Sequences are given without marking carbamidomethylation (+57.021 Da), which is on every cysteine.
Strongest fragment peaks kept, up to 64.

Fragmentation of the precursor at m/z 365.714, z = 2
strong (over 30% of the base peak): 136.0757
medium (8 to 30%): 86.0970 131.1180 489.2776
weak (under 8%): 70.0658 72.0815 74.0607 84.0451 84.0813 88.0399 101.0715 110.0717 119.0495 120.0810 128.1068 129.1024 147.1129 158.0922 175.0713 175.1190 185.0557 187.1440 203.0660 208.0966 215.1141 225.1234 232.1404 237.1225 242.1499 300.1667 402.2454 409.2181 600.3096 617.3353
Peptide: LQSGIGR
Posterior probability: 99%
Mods: none
Chemical formula: C30H55N11O10
Explained intensity: 34%
Bond coverage: 5 of 6
Protein's organism: Mus musculus
Observed mass: 729.413 Da
Order taken from the database: G4-I5
Peak identities: y1 at 175.1190, y2 at 232.1404, y4 at 402.2454, y5 at 489.2776, y6 at 617.3353, b2 at 242.1499, y1-NH3 at 158.0922, y2-NH3 at 215.1141, y6-NH3 at 600.3096, y6-H2O^2+ at 300.1667, b2-NH3 at 225.1234, immonium Q-NH3 at 84.0451, immonium L/I at 86.0970, immonium Q at 101.0715

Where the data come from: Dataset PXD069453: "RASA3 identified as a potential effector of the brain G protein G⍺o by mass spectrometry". Source species: Mus musculus. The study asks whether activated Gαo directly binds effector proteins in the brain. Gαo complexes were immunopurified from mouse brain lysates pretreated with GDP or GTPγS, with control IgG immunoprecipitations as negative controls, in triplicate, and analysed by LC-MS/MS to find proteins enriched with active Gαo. Conditions of this sample: material: whole brain lysate immunoprecipitate; treatment: control IgG IP; extract: gel plug in-gel tryptic digest. Protein cleavage by trypsin. For these measurements the instrument was Q Exactive Plus and fragmentation was done by HCD.